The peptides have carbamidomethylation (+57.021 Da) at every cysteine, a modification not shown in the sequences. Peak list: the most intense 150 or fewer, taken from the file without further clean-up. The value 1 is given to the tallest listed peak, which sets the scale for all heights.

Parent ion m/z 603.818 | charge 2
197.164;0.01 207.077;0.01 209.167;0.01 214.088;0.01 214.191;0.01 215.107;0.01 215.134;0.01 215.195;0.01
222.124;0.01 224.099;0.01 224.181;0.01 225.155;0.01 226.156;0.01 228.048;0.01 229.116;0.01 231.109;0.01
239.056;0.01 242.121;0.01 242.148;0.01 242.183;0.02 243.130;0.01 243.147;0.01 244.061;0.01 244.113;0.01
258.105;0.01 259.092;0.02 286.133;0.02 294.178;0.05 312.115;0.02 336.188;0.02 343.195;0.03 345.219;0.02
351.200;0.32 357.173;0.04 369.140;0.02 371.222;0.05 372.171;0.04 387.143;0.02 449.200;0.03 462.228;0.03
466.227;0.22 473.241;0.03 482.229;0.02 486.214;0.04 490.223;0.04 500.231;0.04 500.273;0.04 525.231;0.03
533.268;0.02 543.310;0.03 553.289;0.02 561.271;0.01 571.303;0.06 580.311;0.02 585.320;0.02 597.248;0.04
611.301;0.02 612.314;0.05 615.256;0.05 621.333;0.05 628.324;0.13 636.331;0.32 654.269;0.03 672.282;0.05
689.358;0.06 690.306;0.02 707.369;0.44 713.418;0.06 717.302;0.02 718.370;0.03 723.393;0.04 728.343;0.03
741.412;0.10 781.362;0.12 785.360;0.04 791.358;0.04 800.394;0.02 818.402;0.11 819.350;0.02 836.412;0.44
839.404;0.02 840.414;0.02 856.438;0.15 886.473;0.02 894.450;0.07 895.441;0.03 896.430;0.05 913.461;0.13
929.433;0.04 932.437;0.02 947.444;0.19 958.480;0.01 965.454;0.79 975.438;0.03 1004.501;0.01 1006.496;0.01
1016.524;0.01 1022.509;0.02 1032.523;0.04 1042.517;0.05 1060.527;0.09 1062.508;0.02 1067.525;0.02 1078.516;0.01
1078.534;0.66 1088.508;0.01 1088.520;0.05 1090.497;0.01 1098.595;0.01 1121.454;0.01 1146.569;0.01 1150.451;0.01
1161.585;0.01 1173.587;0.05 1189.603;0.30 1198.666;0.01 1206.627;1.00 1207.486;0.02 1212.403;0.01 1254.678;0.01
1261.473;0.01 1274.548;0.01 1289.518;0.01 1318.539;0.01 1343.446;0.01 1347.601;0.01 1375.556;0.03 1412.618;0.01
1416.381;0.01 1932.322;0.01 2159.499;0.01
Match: KLEEAGLDGFK (99%)
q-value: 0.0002 | Protein match: Sperm acrosome-associated protein 5 (Spaca5, A2AE20) | Position in protein: 32-42 | Precursor neutral mass: 1205.621 Da
Identified fragments:
m/z 294.178: y2
m/z 351.200: y3
m/z 466.227: y4
m/z 636.331: y6
m/z 707.369: y7
m/z 836.412: y8
m/z 965.454: y9
m/z 1078.534: y10
m/z 242.183: b2
m/z 371.222: b3
m/z 500.273: b4
m/z 571.303: b5
m/z 628.324: b6
m/z 741.412: b7
m/z 856.438: b8
m/z 913.461: b9
m/z 1060.527: b10
m/z 449.200: y4-NH3
m/z 689.358: y7-H2O
m/z 818.402: y8-H2O
m/z 947.444: y9-H2O
m/z 225.155: b2-NH3
m/z 553.289: b5-H2O
m/z 611.301: b6-NH3
m/z 723.393: b7-H2O
m/z 839.404: b8-NH3
m/z 895.441: b9-H2O
m/z 896.430: b9-NH3
m/z 1042.517: b10-H2O
m/z 214.191: a2
m/z 543.310: a5
m/z 713.418: a7
m/z 1032.523: a10
m/z 1206.627: precursor
m/z 229.116: internal LD
m/z 242.148: internal AGL
m/z 243.130: internal LE
m/z 258.105: internal EAG
m/z 259.092: internal EE
m/z 357.173: internal AGLD

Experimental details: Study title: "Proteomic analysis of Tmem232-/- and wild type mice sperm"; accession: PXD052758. In terms of species, the sample is from Mus musculus. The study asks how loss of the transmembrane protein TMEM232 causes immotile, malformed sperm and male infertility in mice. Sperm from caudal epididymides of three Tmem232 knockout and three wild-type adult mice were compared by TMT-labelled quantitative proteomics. Sample details: material: sperm from caudal epididymis; time: 8 weeks old; multiplexed genotypes: Tmem232 knockout and wild type. Protease used: trypsin. The instrument was timsTOF Pro. The software merged each recognised isotope cluster into one peak at charge 1.